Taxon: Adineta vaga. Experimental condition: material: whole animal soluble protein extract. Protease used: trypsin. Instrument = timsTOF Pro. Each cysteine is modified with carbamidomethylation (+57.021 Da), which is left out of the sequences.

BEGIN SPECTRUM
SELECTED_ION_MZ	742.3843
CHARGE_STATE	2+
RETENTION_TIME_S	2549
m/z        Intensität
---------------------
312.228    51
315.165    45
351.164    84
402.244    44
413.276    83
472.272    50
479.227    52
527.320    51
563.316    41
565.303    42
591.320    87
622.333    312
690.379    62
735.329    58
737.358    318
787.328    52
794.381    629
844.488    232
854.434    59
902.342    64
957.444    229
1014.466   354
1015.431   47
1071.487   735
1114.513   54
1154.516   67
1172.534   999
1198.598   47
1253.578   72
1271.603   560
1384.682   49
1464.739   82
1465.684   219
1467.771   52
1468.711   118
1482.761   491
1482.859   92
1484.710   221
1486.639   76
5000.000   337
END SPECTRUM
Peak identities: {"1172.534": "y11", "1071.487": "y10", "794.381": "y7", "1271.603": "y12", "1014.466": "y9", "957.444": "y8", "413.276": "b4", "1253.578": "y12-18", "1154.516": "y11-18", "690.379": "b7", "479.227": "y8^2+", "527.320": "b6", "312.228": "b3", "1384.682": "y13", "565.303": "y5"}
Putative peptide: VLVTGGYNDMTSVK (90%)
Calculated mass: 1482.7388 Da
Precursor mass error: +10.2 ppm
Explained intensity: 55%
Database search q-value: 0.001
Residues whose order the peaks leave open: N8-D9, M10-K14